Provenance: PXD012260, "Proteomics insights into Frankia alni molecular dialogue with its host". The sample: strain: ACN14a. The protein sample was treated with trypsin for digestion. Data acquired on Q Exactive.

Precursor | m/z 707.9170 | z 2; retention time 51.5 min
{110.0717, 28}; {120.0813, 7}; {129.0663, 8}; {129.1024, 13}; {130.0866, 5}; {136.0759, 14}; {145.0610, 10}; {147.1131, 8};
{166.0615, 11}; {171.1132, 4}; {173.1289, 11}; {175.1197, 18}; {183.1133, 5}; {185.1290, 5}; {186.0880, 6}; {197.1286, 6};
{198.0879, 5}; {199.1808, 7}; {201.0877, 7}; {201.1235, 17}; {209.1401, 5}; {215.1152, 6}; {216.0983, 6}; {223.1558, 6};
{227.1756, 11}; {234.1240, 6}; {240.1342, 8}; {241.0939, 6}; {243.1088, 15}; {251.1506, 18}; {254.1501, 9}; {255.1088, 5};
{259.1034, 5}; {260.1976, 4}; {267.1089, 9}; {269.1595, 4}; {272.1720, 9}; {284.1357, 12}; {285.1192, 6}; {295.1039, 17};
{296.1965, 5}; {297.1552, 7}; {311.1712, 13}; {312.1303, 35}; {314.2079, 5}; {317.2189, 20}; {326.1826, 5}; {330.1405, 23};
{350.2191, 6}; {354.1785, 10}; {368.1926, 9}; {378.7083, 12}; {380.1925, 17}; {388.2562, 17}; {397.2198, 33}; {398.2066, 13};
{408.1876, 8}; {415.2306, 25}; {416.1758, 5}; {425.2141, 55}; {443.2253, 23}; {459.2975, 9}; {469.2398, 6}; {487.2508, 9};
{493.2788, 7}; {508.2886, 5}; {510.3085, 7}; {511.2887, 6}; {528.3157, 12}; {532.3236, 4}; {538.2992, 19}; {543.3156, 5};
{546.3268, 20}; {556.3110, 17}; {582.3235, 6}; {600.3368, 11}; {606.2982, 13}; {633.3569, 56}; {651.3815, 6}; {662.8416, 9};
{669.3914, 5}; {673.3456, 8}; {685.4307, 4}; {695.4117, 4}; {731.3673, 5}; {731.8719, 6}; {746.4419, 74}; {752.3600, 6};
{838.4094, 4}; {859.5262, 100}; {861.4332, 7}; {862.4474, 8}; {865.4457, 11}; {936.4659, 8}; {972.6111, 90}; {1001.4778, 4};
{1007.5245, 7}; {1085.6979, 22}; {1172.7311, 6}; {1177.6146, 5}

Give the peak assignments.
m/z 129.0663: b2
m/z 129.1024: y1-H2O
m/z 130.0866: y1-NH3
m/z 145.0610: GS internal
m/z 147.1131: y1
m/z 171.1132: GL internal
m/z 173.1289: SI-CO internal
m/z 183.1133: SI-H2O internal
m/z 186.0880: b3
m/z 199.1808: II-CO internal
m/z 201.1235: SI internal
m/z 215.1152: a4
m/z 227.1756: II internal
m/z 243.1088: b4
m/z 259.1034: GGGS internal
m/z 260.1976: y2
m/z 296.1965: SII-H2O internal
m/z 312.1303: b5-H2O
m/z 314.2079: SII internal
m/z 317.2189: y3
m/z 330.1405: b5
m/z 388.2562: y4
m/z 415.2306: a6
m/z 425.2141: b6-H2O
m/z 443.2253: b6
m/z 459.2975: y5
m/z 528.3157: y6-H2O
m/z 538.2992: b7-H2O
m/z 546.3268: y6
m/z 556.3110: b7
m/z 633.3569: y7
m/z 651.3815: b8-H2O
m/z 669.3914: b8
m/z 746.4419: y8
m/z 859.5262: y9
m/z 972.6111: y10
m/z 1085.6979: y11
m/z 1172.7311: y12

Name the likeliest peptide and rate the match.
AGGGSIIIISSAAGLK
Chance of being right: 99%